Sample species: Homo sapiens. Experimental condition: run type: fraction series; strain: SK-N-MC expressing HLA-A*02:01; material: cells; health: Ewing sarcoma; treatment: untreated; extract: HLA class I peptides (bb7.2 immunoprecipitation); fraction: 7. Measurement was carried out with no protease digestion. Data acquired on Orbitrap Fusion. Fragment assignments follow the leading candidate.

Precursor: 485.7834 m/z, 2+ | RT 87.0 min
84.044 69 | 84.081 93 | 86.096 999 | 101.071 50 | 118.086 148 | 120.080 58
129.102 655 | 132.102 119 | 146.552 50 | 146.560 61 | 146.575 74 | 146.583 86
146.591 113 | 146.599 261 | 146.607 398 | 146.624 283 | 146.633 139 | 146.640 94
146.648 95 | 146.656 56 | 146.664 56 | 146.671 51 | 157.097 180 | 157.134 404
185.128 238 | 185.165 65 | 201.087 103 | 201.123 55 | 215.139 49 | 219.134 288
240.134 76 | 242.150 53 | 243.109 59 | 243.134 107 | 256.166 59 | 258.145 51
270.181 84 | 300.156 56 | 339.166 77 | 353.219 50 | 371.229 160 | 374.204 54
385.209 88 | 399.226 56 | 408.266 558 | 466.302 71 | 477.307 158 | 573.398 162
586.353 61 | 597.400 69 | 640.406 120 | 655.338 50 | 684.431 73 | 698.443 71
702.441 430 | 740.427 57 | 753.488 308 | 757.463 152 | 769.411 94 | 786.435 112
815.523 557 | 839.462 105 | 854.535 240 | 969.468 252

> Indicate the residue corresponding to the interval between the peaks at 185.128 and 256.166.
The separation is 71.038, consistent with alanine (A) at residue mass 71.037.

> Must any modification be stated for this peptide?
No, nothing to report.

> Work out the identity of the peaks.
y(1) +L 132.102, y(3) +NQ 374.204, y(5) +VL 586.353, y(7) +AE 786.435, b(2) +AI 185.128, b(3) +A 256.166, b(4) +E 385.209, b(8) 839.462, y(2)-H2O 242.150, y(2)-NH3 243.134, y(7)-NH3 769.411, a(2) 157.134, internal-AEV 300.156, imm(E-H2O) 84.044, imm(L/I) 86.096, imm(Q) 101.071

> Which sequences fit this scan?
  AIAEVLNQL [highly likely]

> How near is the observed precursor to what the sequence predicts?
The error is +2.8 ppm, given a calculated m/z of 485.7820.

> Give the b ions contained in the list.
b2, b3, b4 and b8.

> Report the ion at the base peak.
Assignment for m/z 86.096: imm(L/I), i.e. the immonium ion of leucine or isoleucine.